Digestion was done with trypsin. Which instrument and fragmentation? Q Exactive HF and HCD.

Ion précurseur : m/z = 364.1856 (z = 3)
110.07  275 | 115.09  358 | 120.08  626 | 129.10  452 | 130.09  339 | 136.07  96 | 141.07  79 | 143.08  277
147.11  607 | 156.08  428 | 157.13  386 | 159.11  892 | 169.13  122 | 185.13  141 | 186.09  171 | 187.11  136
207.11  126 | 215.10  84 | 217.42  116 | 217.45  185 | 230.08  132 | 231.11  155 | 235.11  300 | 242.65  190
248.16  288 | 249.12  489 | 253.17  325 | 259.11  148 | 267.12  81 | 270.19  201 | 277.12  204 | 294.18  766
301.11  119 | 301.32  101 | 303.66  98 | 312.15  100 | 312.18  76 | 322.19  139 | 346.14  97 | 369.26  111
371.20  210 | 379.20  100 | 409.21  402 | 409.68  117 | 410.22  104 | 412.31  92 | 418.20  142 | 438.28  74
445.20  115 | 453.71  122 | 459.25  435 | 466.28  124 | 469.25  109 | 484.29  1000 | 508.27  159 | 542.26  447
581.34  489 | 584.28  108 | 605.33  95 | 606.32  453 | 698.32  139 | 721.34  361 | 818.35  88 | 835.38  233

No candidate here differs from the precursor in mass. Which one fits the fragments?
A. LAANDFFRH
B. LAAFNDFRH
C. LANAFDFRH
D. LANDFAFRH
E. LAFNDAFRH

Candidate A, LAANDFFRH. The b and y ion matches total 10 for A, 7 for B, 6 for C, 5 for D and 5 for E.

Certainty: 99%
Assignments:
  110.07 H immonium
  120.08 F immonium
  156.08 y1
  157.13 a2
  185.13 b2
  301.11 AND internal
  303.66 y4^2
  312.18 y2
  409.68 y6-NH3^2
  418.20 y6^2
  445.20 y7-NH3^2
  453.71 y7^2
  459.25 y3
  606.32 y4
  721.34 y5
  818.35 y6-NH3
  835.38 y6